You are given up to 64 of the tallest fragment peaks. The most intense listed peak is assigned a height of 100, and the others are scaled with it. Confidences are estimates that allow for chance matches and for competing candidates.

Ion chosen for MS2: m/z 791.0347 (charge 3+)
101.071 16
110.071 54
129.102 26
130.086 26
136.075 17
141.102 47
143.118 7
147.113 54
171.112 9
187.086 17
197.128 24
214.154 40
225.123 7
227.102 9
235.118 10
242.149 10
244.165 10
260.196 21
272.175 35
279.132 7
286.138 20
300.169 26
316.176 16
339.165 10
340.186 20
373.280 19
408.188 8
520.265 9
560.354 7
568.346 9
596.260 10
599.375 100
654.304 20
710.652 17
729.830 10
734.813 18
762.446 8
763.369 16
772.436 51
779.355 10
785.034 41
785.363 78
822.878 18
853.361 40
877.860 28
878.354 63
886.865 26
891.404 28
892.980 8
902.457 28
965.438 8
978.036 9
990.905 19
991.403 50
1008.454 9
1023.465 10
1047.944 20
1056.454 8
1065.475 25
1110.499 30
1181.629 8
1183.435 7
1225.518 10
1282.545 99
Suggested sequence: QLNSFHSVMC(+57.02)QHGMDPELIK
Reliability: 99%
PTMs: carbamidomethylation on C10
Calculated monoisotopic mass: 2370.0919 Da
Mass error: -4.1 ppm
Matched intensity: 59%
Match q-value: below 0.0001
Protein match: Unconventional myosin-Va (Myo5a, Q99104)
Species: Mus musculus
Neutral mass: 2370.082 Da
Ion assignments: a1 at 101.071, H immonium at 110.071, y1-H2O at 129.102, y1-NH3 at 130.086, y1 at 147.113, a2 at 214.154, b2-NH3 at 225.123, int PE at 227.102, b2 at 242.149, y2 at 260.196, b3-NH3 at 339.165, int PEL at 340.186, y3 at 373.280, y9²⁺ at 520.265, y5 at 599.375, y18³⁺ at 710.652, y12²⁺ at 729.830, y13²⁺ at 779.355, precursor-H2O³⁺ at 785.034, precursor-NH3³⁺ at 785.363, y14²⁺ at 822.878, b15-H2O²⁺ at 877.860, b15-NH3²⁺ at 878.354, b15²⁺ at 886.865, y15²⁺ at 891.404, y8 at 902.457, b17-H2O²⁺ at 990.905, b17-NH3²⁺ at 991.403, y17²⁺ at 1008.454, b18-NH3²⁺ at 1047.944, b18²⁺ at 1056.454, y18²⁺ at 1065.475

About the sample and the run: Derived from Mus musculus. Sample conditions: material: brain lysate; extract: RNA pulldown eluate (biotin elution). Digestion protease: trypsin. Instrument | Q Exactive HF.